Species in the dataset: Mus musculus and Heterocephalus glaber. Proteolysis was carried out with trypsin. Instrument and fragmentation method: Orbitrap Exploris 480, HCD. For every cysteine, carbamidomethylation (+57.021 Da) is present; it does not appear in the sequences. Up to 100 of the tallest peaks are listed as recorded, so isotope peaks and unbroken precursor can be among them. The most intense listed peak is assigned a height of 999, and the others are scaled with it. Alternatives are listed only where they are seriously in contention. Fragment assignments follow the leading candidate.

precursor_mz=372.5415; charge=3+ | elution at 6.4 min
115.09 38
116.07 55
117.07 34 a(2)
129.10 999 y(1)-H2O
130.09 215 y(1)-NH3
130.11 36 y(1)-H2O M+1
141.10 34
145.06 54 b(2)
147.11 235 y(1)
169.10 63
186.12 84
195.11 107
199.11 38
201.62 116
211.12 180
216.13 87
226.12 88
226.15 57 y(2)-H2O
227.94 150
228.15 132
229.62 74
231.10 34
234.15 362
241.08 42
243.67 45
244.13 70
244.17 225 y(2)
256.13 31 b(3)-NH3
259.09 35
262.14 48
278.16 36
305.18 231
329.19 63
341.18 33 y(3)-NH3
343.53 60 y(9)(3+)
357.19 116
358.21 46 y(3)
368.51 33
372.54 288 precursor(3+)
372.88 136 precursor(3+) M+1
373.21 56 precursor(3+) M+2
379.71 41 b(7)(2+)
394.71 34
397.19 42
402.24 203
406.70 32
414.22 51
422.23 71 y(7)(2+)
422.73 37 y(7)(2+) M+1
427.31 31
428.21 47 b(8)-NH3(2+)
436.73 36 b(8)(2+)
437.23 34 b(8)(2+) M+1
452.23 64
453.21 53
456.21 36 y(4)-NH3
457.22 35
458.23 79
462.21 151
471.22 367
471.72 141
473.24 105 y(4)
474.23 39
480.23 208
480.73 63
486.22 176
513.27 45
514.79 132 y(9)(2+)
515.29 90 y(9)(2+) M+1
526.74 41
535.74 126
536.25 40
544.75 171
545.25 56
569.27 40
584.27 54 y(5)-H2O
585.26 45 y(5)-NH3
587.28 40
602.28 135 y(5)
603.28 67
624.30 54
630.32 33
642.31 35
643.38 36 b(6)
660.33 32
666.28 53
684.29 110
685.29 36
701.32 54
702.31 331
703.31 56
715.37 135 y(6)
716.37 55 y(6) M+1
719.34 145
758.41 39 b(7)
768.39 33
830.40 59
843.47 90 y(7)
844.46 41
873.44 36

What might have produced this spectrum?
SGKKLEDNPK (99%)